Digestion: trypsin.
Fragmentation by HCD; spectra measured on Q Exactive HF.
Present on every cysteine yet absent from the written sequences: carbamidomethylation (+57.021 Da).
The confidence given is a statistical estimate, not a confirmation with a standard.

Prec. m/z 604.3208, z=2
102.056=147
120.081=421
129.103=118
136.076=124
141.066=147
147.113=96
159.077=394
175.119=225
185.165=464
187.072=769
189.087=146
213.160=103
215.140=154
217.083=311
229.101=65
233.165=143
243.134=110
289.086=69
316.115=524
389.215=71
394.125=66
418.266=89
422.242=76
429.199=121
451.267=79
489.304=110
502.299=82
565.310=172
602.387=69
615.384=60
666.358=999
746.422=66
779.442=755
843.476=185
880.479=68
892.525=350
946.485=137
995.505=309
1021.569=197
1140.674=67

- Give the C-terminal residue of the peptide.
  Arginine (R)

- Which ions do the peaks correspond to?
  175.119: y1, 451.267: y3, 565.310: y4, 666.358: y5, 779.442: y6, 892.525: y7, 1021.569: y8, 187.072: b2, 316.115: b3, 429.199: b4, 159.077: a2, 215.140: internal IT, 243.134: internal EL, 102.056: immonium E, 136.076: immonium Y

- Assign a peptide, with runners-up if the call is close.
  GEELITNYLR
Match probability: 99%

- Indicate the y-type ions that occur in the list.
  y1, y3, y4, y5, y6, y7 and y8.